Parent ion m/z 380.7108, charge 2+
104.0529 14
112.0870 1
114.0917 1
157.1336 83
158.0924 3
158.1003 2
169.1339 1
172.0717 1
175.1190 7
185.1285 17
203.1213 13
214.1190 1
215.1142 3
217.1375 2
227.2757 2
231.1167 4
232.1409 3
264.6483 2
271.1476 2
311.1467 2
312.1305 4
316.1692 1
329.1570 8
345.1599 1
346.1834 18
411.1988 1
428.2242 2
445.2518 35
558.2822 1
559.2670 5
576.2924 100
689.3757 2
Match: AIMVNGR
Probability: 99%
Formula: C31H57N11O9S | Calculated monoisotopic mass: 759.4061 Da | Precursor mass error: +1.2 ppm | Observed mass: 759.407 Da | Residues whose order the peaks leave open: none
Peak annotations: {"M immonium": 104.0529, "R-17 immonium": 112.0870, "a2": 157.1336, "y1-17": 158.0924, "internal-NG": 172.0717, "y1": 175.1190, "b2": 185.1285, "internal-MV-28": 203.1213, "internal-VN": 214.1190, "y2-17": 215.1142, "internal-MV": 231.1167, "y2": 232.1409, "b3": 316.1692, "y3-17": 329.1570, "internal-MVN": 345.1599, "y3": 346.1834, "y4-17": 428.2242, "y4": 445.2518, "y5-17": 559.2670, "y5": 576.2924, "y6": 689.3757}

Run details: Protease for the digest: trypsin. Fragmentation: HCD.